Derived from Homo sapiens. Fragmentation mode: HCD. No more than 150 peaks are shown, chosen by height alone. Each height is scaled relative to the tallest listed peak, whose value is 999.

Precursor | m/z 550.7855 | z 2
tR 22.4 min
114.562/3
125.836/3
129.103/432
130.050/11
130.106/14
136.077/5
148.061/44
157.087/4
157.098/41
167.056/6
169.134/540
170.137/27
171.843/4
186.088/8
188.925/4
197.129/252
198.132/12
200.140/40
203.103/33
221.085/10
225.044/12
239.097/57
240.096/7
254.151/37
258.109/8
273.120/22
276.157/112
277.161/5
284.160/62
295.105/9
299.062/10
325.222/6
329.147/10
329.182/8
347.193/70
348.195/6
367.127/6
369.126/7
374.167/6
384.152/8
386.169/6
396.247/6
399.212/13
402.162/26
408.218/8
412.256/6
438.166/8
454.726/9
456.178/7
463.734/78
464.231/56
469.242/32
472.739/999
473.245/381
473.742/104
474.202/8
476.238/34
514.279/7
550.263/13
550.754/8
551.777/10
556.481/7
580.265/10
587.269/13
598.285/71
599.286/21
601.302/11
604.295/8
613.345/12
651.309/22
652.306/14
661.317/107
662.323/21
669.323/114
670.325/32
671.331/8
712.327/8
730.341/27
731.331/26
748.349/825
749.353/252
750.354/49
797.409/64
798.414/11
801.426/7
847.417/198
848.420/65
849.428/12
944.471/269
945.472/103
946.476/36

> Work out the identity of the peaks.
mz,ion
472.739,y9++
748.349,y7+
169.134,internal VP-CO
129.103,a2+
473.245,y9++ isotope
944.471,y9+
749.353,y7+ isotope
197.129,internal VP
847.417,y8+
276.157,y2+
661.317,y6+
945.472,y9+ isotope
463.734,y9-H2O++
598.285,internal PVSGQE
347.193,y3+
848.420,y8+ isotope
284.160,internal PVS
464.231,y9-H2O++ isotope
750.354,y7+ 2nd isotope
148.061,y1+
157.098,b2+
200.140,internal AK
254.151,b3+
946.476,y9+ 2nd isotope
476.238,y4+
469.242,internal PVSGQ
170.137,internal VP-CO isotope
730.341,y7-H2O+
402.162,internal SGQE
273.120,internal SGQ
662.323,y6+ isotope
599.286,internal PVSGQE isotope
130.106,a2+ isotope
587.269,y5-NH3+
198.132,internal VP isotope
849.428,y8+ 2nd isotope
130.050,y1-H2O+
329.147,internal QEA
604.295,y5+
258.109,internal QE
186.088,internal GQ
329.182,y3-H2O+
348.195,y3+ isotope
386.169,internal GQEA
277.161,y2+ isotope

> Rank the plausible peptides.
1) GVPVSGQEAKE (confidence 99%)